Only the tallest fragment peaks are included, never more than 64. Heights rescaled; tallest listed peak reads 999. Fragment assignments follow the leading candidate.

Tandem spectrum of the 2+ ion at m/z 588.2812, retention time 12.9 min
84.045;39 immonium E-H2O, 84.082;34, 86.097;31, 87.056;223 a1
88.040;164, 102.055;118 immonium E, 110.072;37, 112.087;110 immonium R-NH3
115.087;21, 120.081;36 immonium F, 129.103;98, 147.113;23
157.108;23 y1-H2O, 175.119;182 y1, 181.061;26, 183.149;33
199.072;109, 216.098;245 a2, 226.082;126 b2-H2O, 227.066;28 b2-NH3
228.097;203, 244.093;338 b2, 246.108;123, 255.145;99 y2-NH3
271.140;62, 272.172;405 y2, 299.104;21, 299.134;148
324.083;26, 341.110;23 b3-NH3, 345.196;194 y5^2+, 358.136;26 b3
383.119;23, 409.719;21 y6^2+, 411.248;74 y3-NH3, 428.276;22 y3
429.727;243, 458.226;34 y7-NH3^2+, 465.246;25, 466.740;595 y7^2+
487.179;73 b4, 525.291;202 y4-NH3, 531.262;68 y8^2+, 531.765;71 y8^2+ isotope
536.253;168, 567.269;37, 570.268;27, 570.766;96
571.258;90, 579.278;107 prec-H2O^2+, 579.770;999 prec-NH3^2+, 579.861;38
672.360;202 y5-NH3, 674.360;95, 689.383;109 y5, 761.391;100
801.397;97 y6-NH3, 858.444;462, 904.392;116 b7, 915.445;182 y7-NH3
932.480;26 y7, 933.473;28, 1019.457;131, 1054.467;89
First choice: NENEFNRPR
How sure: 0.99
PTMs: none
Formula: C48H74N18O17
Theoretical neutral mass: 1174.5479 Da
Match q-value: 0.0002
Protein: dolichyl-diphosphooligosaccharide--protein glycotransferase (NEZAVI_LOCUS9864, A0A9P0MS63)
Stretches of unproven order: F5-N6
Looks chimeric with: SGTAPSGSGIANR [z=2] - 246.108 [b3]; 674.360 [y7]; 761.391 [y8]; 858.444 [y9]

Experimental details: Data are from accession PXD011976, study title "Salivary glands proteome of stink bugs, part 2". Species: Nezara viridula. Sample details: material: salivary glands; sex and stage: mature female; extract: soluble protein extract, trypsin digest. The sample was digested using trypsin. Instrument used: Q Exactive Plus.